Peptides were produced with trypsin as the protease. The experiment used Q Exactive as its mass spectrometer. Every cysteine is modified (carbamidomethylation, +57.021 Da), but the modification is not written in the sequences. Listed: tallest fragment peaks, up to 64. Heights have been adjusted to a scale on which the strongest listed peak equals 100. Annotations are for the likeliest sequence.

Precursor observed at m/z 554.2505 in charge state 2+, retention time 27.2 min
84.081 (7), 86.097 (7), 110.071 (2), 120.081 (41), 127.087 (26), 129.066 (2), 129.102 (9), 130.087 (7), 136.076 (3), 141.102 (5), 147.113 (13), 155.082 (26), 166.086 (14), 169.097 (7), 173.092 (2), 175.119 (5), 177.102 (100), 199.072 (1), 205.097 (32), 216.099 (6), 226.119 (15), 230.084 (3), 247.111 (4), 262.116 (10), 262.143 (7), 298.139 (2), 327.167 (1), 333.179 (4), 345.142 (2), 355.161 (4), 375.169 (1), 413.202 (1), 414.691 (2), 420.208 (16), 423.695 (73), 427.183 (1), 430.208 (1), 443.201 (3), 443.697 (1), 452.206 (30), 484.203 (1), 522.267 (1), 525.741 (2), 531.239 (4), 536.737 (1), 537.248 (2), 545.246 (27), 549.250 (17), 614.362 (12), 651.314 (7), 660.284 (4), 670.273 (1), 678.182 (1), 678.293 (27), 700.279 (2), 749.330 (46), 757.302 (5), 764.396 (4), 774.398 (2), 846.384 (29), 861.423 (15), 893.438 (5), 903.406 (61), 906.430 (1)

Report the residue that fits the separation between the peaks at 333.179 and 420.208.
The two peaks differ by 87.029; this matches serine (S), residue mass 87.032.

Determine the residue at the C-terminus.
Lysine, written K.

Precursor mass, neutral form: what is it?
The neutral mass is 1106.486 Da, from (m/z − 1.00728) × 2.

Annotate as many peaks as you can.
147.113 = y1, 262.143 = y2, 333.179 = y3, 420.208 = y4, 549.250 = y5, 678.293 = y6, 749.330 = y7, 375.169 = y7(2+), 846.384 = y8, 423.695 = y8(2+), 903.406 = y9, 452.206 = y9(2+), 525.741 = y10(2+), 205.097 = b2, 262.116 = b3, 430.208 = b5, 129.102 = y1-H2O, 130.087 = y1-NH3, 531.239 = y5-H2O, 660.284 = y6-H2O, 414.691 = y8-H2O(2+), 443.201 = y9-H2O(2+), 443.697 = y9-NH3(2+), 177.102 = a2, 545.246 = precursor-H2O(2+), 127.087 = GP-CO internal, 141.102 = PA-CO internal, 155.082 = GP internal, 169.097 = PA internal, 226.119 = GPA internal, 298.139 = PAE internal, 355.161 = GPAE internal, 427.183 = PAEE internal, 84.081 = Imm-K-NH3, 120.081 = Imm-F

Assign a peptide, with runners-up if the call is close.
GFGPAEESADK
Probability: 99%
Likely also present: TNELSQASMK [z=2] - 216.099 = b2, 345.142 = b3, 651.314 = y6, 764.396 = y7, 893.438 = y8